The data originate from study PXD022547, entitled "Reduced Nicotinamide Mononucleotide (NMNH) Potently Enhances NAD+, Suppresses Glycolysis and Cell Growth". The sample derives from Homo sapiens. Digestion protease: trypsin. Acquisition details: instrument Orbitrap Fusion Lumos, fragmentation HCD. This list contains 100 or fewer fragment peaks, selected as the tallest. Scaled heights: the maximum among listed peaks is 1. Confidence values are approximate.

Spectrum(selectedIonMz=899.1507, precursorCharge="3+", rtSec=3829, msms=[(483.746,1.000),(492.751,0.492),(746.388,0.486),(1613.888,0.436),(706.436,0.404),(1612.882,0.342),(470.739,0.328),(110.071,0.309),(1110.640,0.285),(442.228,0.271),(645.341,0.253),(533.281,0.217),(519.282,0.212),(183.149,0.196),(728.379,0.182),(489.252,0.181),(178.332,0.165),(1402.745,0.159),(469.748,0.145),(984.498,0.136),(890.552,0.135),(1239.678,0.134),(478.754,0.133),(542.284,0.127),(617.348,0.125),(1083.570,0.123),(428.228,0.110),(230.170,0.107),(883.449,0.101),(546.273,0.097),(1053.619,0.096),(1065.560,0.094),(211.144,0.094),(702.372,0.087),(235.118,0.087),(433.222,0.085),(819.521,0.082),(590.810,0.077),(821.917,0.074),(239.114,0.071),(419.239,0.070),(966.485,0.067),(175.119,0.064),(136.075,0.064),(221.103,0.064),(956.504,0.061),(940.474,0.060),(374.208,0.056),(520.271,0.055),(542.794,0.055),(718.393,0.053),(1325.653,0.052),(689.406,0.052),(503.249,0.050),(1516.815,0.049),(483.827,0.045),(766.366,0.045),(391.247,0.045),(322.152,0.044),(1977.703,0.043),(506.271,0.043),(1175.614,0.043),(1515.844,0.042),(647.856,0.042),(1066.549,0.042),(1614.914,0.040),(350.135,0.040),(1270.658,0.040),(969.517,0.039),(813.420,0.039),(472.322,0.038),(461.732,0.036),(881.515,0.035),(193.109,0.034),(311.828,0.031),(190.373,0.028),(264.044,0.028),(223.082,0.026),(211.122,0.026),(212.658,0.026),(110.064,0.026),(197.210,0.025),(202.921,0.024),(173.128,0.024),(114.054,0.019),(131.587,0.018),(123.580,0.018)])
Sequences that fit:
  [TMT6plex]-SGDGVTHTVPIYEGYALPHAILR	almost certain
Modifications: a TMT 6/10/11-plex tag on the N-terminus; Precursor mass error: -1.1 ppm; Matched intensity: 76%; Bond coverage: 17 of 22; Termini: one end was not made by the enzyme
Peak assignments:
y1	175.119
y4	472.322
y6	706.436
y7	819.521
y8	890.552
y9	1053.619
y10	1110.640
y11	1239.678
y12	1402.745
y13	1515.844
y14	1612.882
b3	489.252
b4	546.273
b5	645.341
b6	746.388
b7	883.449
b7++	442.228
b8	984.498
b8++	492.751
b9	1083.570
b9++	542.284
b10++	590.810
b14++	821.917
y6-NH3	689.406
b6-H2O	728.379
b7-H2O++	433.222
b8-H2O	966.485
b8-H2O++	483.746
b9-H2O	1065.560
b9-H2O++	533.281
a5	617.348
a6	718.393
a8	956.504
internal PI-CO	183.149
internal PI	211.144
internal TH-H2O	221.103
internal PH	235.118
internal TH	239.114
internal YEG	350.135
internal PIY	374.208
internal ALPH	419.239
internal PIYE	503.249
immonium H	110.071
immonium Y	136.075
cleaved tag	230.170
y14 13C	1613.888